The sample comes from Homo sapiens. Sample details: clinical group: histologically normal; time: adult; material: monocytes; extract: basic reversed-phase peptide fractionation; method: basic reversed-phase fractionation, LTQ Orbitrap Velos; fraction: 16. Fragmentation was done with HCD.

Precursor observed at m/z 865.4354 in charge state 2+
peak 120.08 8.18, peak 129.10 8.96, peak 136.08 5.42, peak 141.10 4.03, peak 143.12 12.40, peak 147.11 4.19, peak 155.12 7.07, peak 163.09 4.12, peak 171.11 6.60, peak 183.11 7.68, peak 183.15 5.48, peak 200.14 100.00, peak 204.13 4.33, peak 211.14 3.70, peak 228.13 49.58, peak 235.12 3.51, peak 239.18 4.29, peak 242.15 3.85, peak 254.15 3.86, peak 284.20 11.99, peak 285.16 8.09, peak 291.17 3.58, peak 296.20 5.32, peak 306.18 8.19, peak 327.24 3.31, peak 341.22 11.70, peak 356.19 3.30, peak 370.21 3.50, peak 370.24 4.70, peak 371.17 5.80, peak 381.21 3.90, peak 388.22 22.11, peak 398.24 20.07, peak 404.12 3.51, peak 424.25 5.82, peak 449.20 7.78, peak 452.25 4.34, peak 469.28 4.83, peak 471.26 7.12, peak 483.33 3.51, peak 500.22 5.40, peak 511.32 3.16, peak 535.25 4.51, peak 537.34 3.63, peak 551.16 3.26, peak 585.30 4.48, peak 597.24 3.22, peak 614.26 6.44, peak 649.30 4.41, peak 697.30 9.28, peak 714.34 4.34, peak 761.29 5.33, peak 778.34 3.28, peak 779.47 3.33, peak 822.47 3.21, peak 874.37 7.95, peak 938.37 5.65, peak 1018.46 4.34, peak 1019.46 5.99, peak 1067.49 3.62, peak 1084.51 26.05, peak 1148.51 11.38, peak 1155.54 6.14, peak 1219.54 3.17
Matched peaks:
ion	m/z
y1	147.11
y2	204.13
y3	291.17
y4	388.22
y5	535.25
y6	649.30
y7	778.34
y8	938.37
y10	1148.51
y11	1219.54
b2	228.13
b3	341.22
b4	398.24
b5	511.32
y1-H2O	129.10
y4-H2O	370.21
y5-CH4SO	471.26
y6-CH4SO	585.30
y7-CH4SO	714.34
y8-CH4SO	874.37
y10-CH4SO	1084.51
y11-CH4SO	1155.54
b4-NH3	381.21
a2	200.14
a4	370.24
a5	483.33
int(IG-CO)	143.12
int(IG)	171.11
int(PL-CO)	183.15
int(PL)	211.14
int(GLA)	242.15
int(IIG)	284.20
int(PLC[+57.0215])	371.17
int(C[+57.0215]EN)	404.12
int(PLC[+57.0215]E)	500.22
int(C[+57.0215]ENM[+15.9949])	551.16
int(PLC[+57.0215]EN)	614.26
int(PLC[+57.0215]ENM[+15.9949])	761.29
Peptide candidates:
* NIIGLAPLC[+57.0215]ENM[+15.9949]PSGK (0.99)
Modifications: carbamidomethylation on C9 and oxidation on M12
Formula: C73H124N20O24S2
Theoretical neutral mass: 1728.8539 Da
Error: +1.4 ppm
Backbone bonds with an ion: 13 of 15
Organism: Homo sapiens
Observed mass: 1728.856 Da
Order not fixed by the main ion series: N1-I2, P7-L8